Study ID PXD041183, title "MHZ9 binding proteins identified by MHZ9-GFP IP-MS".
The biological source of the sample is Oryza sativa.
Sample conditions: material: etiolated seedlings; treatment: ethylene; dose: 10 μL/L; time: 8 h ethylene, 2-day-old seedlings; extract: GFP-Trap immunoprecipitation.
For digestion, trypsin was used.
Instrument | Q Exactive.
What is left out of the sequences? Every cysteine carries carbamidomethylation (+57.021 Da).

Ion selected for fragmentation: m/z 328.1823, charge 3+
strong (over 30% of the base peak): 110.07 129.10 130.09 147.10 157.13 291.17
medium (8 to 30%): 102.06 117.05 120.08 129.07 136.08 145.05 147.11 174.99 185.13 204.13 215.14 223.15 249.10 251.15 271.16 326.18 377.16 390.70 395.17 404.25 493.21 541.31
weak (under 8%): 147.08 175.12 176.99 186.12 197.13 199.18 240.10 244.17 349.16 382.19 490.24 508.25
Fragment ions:
  157.13 a2
  129.10 y1-H2O
  110.07 immonium H
  291.17 y3
  130.09 y1-NH3
  377.16 EQH-H2O internal
  204.13 y2
  147.11 y1
  251.15 HL internal
  404.25 y4
  102.06 immonium E
  541.31 y5
  271.16 y5(2+)
  390.70 y7-H2O(2+)
  185.13 b2
  326.18 y6-H2O(2+)
  223.15 HL-CO internal
  395.17 EQH internal
  186.12 y2-H2O
  508.25 LEQH internal
Peptide matches:
1. ALEQHLSGK (99%)
PTMs: none | Bond coverage: 6 of 8